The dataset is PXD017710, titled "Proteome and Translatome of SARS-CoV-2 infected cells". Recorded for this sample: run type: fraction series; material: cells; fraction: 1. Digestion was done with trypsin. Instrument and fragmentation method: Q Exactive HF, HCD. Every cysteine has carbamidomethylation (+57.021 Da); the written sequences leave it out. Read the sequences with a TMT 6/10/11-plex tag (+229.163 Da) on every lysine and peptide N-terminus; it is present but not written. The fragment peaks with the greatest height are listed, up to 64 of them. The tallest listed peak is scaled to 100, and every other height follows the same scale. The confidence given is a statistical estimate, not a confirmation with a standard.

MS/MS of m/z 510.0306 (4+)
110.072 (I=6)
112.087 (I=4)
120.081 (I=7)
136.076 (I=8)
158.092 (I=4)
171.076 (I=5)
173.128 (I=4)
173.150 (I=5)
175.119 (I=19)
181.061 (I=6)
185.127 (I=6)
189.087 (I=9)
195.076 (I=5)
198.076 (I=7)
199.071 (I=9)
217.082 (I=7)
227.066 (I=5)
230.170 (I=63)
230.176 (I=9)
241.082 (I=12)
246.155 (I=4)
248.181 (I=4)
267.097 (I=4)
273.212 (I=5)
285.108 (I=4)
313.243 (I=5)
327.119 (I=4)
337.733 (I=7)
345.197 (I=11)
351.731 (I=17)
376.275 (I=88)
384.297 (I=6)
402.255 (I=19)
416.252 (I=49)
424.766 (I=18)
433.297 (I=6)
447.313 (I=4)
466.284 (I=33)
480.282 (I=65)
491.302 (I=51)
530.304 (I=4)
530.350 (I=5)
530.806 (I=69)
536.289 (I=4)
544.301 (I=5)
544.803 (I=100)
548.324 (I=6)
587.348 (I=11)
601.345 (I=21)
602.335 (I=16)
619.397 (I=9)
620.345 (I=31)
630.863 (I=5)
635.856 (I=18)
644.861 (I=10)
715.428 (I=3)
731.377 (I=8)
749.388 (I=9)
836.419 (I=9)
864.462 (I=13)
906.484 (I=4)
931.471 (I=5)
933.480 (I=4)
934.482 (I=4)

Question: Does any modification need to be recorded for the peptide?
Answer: No, none.

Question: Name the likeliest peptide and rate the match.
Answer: DKEQELSEEDK
Estimated probability: 99%
Other candidates: none in contention

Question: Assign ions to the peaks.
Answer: 189.087 internal SE-CO | 199.071 internal SE-H2O | 217.082 internal SE | 230.170 whole tag | 246.155 y2++ | 345.197 b1 | 351.731 b2++ | 376.275 y1 | 416.252 b3++ | 480.282 b4++ | 491.302 y2 | 536.289 b5-NH3++ | 544.803 b5++ | 601.345 b6++ | 602.335 y3-H2O | 620.345 y3 | 635.856 b7-H2O++ | 644.861 b7++ | 731.377 y4-H2O | 749.388 y4 | 836.419 y5

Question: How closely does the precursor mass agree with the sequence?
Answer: Computed m/z 510.0293, giving +2.5 ppm error.

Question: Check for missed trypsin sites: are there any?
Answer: Yes, 1; the enzyme did not cut after K2.